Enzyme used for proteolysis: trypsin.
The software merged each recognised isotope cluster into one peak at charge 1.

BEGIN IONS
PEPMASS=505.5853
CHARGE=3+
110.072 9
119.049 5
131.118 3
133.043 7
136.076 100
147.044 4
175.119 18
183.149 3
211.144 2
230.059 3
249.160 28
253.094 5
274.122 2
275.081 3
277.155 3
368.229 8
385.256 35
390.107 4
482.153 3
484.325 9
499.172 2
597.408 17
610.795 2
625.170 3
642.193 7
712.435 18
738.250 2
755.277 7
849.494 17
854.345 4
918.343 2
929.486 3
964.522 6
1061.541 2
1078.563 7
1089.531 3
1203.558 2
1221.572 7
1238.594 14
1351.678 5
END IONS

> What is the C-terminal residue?
R, arginine.

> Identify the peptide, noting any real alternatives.
1) YLC[+57.0215]NDHDLVPIR [very strong, 99%]

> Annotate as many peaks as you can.
immonium H (110.072), immonium C(cam) (133.043), immonium Y (136.076), y1 (175.119), int. PI-CO (183.149), int. PI (211.144), a2 (249.160), int. DH (253.094), int. LC[+57.0215] (274.122), int. C[+57.0215]N (275.081), b2 (277.155), y3-NH3 (368.229), y3 (385.256), int. C[+57.0215]ND (390.107), y4 (484.325), y5 (597.408), y10-H2O^2+ (610.795), y6 (712.435), y7 (849.494), b7 (918.343), y8 (964.522), y9-NH3 (1061.541), y9 (1078.563), y10-NH3 (1221.572), y10 (1238.594), y11 (1351.678)

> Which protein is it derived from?
SFRICE_035096 (SFRICE_035096, A0A2H1WMY4, Spodoptera frugiperda), residues 101 to 112; number of other genes with the same peptide: 1.

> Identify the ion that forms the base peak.
Identity of m/z 136.076: immonium Y - the immonium ion of tyrosine.